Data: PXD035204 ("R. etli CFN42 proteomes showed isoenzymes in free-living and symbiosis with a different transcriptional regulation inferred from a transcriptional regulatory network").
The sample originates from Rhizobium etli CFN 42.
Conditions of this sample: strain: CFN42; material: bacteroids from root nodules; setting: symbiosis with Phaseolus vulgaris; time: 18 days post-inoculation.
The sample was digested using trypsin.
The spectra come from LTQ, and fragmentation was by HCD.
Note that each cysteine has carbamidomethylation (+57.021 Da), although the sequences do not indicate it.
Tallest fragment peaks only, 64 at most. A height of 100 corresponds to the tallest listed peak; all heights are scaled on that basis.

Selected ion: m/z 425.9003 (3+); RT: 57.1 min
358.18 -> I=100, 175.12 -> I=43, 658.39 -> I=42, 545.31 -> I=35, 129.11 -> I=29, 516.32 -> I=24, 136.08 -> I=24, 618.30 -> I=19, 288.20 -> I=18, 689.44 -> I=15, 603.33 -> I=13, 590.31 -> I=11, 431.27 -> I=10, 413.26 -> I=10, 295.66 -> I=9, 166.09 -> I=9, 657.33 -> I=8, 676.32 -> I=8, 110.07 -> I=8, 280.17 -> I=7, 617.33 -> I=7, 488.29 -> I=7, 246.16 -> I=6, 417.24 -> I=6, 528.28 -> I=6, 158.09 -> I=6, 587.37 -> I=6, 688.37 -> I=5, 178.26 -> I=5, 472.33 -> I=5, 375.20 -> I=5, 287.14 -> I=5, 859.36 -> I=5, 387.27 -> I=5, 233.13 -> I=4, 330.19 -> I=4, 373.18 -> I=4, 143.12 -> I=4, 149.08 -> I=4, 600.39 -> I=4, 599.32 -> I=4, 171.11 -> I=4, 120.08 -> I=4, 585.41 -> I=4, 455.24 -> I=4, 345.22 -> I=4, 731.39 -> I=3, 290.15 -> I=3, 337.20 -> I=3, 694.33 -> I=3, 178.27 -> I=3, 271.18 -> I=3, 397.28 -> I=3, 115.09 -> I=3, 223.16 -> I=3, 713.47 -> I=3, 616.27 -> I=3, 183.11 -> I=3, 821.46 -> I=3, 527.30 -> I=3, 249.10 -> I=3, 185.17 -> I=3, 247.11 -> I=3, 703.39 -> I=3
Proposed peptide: RSNPYLQEIR (almost certain, 99%)
Modifications: none | Elemental formula: C55H90N18O17 | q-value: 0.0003 | From protein: Hydrolase protein (RHE_CH03013, Q2K5V6) | Organism: Rhizobium etli | Measured neutral mass: 1274.679 Da
Explained peaks:
136.08	imm(Y)
158.09	y1-NH3+
175.12	y1+
271.18	y2-NH3+
288.20	y2+
330.19	a3+
358.18	b3+
417.24	y3+
455.24	b4+
527.30	y4-H2O+
528.28	y4-NH3+
545.31	y4+
590.31	a5+
618.30	b5+
658.39	y5+
703.39	a6+
731.39	b6+
821.46	y6+